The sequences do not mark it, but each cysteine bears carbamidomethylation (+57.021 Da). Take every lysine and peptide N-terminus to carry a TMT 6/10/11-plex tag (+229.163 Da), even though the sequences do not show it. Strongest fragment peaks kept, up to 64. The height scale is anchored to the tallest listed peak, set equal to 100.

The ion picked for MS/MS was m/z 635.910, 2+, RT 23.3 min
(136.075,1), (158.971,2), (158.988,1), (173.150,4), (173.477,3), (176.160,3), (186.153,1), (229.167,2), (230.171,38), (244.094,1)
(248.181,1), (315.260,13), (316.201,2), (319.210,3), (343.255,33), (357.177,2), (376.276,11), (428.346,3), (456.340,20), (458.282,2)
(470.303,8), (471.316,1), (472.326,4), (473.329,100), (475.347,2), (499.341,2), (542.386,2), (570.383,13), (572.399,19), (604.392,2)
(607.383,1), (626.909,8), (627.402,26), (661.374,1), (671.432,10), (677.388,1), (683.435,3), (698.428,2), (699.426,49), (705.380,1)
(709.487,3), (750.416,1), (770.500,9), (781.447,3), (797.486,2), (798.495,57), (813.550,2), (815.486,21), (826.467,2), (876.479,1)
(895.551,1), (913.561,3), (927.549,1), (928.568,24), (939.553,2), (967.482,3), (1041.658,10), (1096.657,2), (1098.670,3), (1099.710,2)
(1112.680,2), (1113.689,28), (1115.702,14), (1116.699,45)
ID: LLNEVPK (0.99)
Chemical formula: C53[13C]8H105N11[15N]2O15 | Theoretical neutral mass: 1269.8062 Da | Share of listed intensity explained: 72% | Bond coverage: 6 of 6 | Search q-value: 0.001 | Protein match: 40S ribosomal protein S25 (CHLRE_08g382500v5, A8IZ36) | Species: Chlamydomonas reinhardtii | Stretches of unproven order: none
Marked peaks:
y1: 376.276
y2: 473.329
y3: 572.399
y5: 815.486
y6: 928.568
b1: 343.255
b2: 456.340
b3: 570.383
b4: 699.426
b5: 798.495
b6: 895.551
y4-18: 683.435
a1: 315.260
a2: 428.346
a3: 542.386
a4: 671.432
a5: 770.500
p-18^2+: 626.909
p-17^2+: 627.402
int(NE): 244.094
int(LNE): 357.177
tag ion: 230.171

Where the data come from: Sample: Chlamydomonas reinhardtii. Proteins were digested with trypsin. The mass spectrometer used was Orbitrap Fusion, with HCD as the fragmentation method.